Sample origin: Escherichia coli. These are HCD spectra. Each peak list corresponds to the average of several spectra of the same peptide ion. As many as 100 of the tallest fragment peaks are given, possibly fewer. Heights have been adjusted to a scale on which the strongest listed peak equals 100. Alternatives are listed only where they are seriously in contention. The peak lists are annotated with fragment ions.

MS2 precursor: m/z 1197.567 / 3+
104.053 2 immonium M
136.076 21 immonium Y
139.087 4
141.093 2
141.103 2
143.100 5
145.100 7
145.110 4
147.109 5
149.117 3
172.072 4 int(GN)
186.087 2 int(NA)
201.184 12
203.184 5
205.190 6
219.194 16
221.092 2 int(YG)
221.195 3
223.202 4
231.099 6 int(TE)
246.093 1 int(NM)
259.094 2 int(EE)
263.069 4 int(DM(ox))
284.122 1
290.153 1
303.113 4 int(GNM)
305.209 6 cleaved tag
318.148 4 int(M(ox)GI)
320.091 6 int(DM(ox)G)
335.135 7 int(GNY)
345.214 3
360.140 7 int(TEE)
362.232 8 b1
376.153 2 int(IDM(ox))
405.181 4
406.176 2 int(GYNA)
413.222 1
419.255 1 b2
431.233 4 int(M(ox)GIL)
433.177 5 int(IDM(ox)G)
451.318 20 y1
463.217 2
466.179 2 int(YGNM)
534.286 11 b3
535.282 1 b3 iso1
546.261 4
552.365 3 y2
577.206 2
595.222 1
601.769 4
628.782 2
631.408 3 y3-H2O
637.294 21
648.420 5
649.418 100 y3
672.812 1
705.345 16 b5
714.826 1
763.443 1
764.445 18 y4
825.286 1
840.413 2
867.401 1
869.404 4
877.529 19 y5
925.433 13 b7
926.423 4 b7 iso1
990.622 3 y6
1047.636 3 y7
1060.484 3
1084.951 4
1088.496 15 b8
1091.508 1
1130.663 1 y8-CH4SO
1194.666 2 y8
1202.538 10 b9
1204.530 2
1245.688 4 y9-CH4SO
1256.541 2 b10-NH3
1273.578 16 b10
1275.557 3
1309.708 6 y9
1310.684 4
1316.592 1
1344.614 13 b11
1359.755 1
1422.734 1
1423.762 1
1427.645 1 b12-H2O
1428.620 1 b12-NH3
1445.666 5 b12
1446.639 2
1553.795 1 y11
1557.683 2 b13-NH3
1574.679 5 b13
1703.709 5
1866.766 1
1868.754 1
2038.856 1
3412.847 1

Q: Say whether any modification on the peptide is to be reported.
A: Yes, the peptide has an iTRAQ 8-plex tag on the N-terminus, oxidation on M21 and an iTRAQ 8-plex tag on K28.

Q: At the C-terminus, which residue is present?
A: Lysine, i.e. K.

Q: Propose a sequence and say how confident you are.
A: (itraq8)-GGDGNYGYNAATEEYGNMIDM(ox)GILDPTK(itraq8)
Conf.: firm, 99%
Not ruled out: -

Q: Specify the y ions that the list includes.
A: y1, y2, y3, y4, y5, y6, y7, y8, y9 and y11.